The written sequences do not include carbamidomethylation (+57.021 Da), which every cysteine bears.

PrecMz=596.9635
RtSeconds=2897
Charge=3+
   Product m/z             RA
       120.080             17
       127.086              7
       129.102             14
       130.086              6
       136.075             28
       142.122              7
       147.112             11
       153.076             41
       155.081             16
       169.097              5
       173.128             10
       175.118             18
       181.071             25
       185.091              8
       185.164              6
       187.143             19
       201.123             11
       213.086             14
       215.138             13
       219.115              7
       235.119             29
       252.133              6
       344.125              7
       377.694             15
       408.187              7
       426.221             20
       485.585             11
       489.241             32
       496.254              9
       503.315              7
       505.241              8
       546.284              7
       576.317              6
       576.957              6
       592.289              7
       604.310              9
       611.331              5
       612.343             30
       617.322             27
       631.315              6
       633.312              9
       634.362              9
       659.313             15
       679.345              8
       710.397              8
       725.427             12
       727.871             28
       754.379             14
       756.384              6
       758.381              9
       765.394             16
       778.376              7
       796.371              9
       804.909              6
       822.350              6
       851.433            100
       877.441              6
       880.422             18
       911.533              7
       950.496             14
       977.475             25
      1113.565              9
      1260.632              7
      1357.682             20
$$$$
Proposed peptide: (+43.01)-HPGPPFYVPHAEIER - near certain
Modified residues: carbamylation on the N-terminus
Calculated mass: 1787.8744 Da
Explained intensity: 59%
Species: Homo sapiens
Order taken from the database: E12-E14
Annotation:
* 175.118 = y1
* 546.284 = y4
* 617.322 = y5
* 754.379 = y6
* 377.694 = y6 2+
* 851.433 = y7
* 426.221 = y7 2+
* 950.496 = y8
* 1113.565 = y9
* 1260.632 = y10
* 1357.682 = y11
* 679.345 = y11 2+
* 727.871 = y12 2+
* 485.585 = y12 3+
* 756.384 = y13 2+
* 804.909 = y14 2+
* 181.071 = b1
* 153.076 = a1
* 127.086 = int PG-CO
* 155.081 = int PG
* 235.119 = int PH
* 252.133 = int PGP
* 408.187 = int PFY
* 496.254 = int PGPPF
* 505.241 = int PPFY
* 604.310 = int PPFYV
* 659.313 = int PGPPFY
* 120.080 = F immonium
* 136.075 = Y immonium

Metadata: Sample species: Homo sapiens. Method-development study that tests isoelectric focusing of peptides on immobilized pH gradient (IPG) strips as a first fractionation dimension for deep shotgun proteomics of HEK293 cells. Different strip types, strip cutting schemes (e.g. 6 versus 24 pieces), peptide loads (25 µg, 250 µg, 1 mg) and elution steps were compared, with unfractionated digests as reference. Conditions of this sample: run type: fraction series; strain: HEK293; material: cells; dose: 1 mg peptide; fraction: 03. The enzyme used for digestion was trypsin. Fragmentation mode: HCD.